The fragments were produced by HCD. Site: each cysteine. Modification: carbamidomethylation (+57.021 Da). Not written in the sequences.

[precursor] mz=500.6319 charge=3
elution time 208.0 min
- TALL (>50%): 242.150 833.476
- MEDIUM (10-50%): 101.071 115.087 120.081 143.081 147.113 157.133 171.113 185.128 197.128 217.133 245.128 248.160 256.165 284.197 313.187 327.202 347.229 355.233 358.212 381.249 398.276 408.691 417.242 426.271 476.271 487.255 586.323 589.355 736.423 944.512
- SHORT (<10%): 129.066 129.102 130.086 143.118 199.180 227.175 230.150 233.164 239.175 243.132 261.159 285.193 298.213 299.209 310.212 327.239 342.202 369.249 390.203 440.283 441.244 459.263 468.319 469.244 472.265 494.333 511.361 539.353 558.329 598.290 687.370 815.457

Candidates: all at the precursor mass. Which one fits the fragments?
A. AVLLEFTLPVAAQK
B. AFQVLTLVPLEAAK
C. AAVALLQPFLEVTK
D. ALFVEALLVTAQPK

C. The matched b and y ions number 4 for A, 1 for B, 13 for C and 2 for D.

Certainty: very strong
Matched peaks: 101.07 is immonium Q, 115.09 is a2, 120.08 is immonium F, 129.10 is y1-H2O, 130.09 is y1-NH3, 143.08 is b2, 143.12 is internal AV-CO, 147.11 is y1, 157.13 is internal AL-CO, 171.11 is internal AV, 185.13 is internal AL, 199.18 is internal LL-CO, 217.13 is internal PF-CO, 227.18 is internal LL, 230.15 is y2-H2O, 233.16 is internal FL-CO, 242.15 is b3, 243.13 is internal LE, 245.13 is internal PF, 248.16 is y2, 261.16 is internal FL, 284.20 is internal VAL, 285.19 is a4, 298.21 is internal ALL, 313.19 is b4, 342.20 is internal LEV, 347.23 is y3, 355.23 is internal LLQ, 358.21 is internal PFL, 390.20 is internal FLE, 398.28 is a5, 417.24 is y7(2+), 426.27 is b5, 472.27 is y8-H2O(2+), 476.27 is y4, 487.26 is internal PFLE, 511.36 is a6, 539.35 is b6, 586.32 is internal PFLEV, 589.36 is y5, 687.37 is internal PFLEVT, 736.42 is y6, 833.48 is y7, 944.51 is y8-NH3